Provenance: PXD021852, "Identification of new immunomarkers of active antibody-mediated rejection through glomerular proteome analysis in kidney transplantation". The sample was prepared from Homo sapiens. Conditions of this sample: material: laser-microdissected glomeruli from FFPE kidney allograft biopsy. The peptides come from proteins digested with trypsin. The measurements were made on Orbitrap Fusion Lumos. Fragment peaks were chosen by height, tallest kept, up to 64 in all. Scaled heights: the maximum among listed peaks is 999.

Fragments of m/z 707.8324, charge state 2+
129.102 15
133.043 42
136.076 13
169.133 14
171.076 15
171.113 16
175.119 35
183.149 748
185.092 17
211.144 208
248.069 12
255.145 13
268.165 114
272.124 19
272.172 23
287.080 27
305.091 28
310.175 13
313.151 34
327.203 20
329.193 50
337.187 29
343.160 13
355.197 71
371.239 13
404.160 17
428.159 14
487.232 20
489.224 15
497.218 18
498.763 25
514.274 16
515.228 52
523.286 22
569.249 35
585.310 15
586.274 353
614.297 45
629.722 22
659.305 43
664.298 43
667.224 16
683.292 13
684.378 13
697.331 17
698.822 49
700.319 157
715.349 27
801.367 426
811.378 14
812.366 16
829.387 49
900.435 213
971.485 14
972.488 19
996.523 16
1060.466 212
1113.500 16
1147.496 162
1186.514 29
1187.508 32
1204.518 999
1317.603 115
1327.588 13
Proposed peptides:
* PIGSC[Carbamidomethyl]VTNPC[Carbamidomethyl]GPR - almost certain, 99%
Modifications: carbamidomethylation on C5 and carbamidomethylation on C10 | Theoretical neutral mass: 1413.6493 Da | Intensity explained: 92% | Cleavages seen: 12 of 12 | Precursor neutral mass: 1413.650 Da
Explained peaks:
129.102 15 none
133.043 42 imm. C(cam)
136.076 13 none
169.133 14 none
171.076 15 none
171.113 16 IG internal
175.119 35 y1
183.149 748 a2
185.092 17 none
211.144 208 b2
248.069 12 SC[Carbamidomethyl] internal
255.145 13 y2-NH3
268.165 114 b3
272.124 19 none
272.172 23 y2
287.080 27 GSC[Carbamidomethyl]-H2O internal
305.091 28 GSC[Carbamidomethyl] internal
310.175 13 none
313.151 34 TNP internal
327.203 20 a4
329.193 50 y3
337.187 29 b4-H2O
343.160 13 none
355.197 71 b4
371.239 13 none
404.160 17 GSC[Carbamidomethyl]V internal
428.159 14 none
487.232 20 a5
489.224 15 y4
497.218 18 b5-H2O
498.763 25 none
514.274 16 none
515.228 52 b5
523.286 22 none
569.249 35 y5-NH3
585.310 15 none
586.274 353 y5
614.297 45 b6
629.722 22 none
659.305 43 y12++
664.298 43 none
667.224 16 none
683.292 13 y6-NH3
684.378 13 none
697.331 17 b7-H2O
698.822 49 prec-H2O++
700.319 157 y6
715.349 27 b7
801.367 426 y7
811.378 14 b8-H2O
812.366 16 b8-NH3
829.387 49 b8
900.435 213 y8
971.485 14 none
972.488 19 none
996.523 16 none
1060.466 212 y9
1113.500 16 none
1147.496 162 y10
1186.514 29 y11-H2O
1187.508 32 y11-H2O isotope
1204.518 999 y11
1317.603 115 y12
1327.588 13 none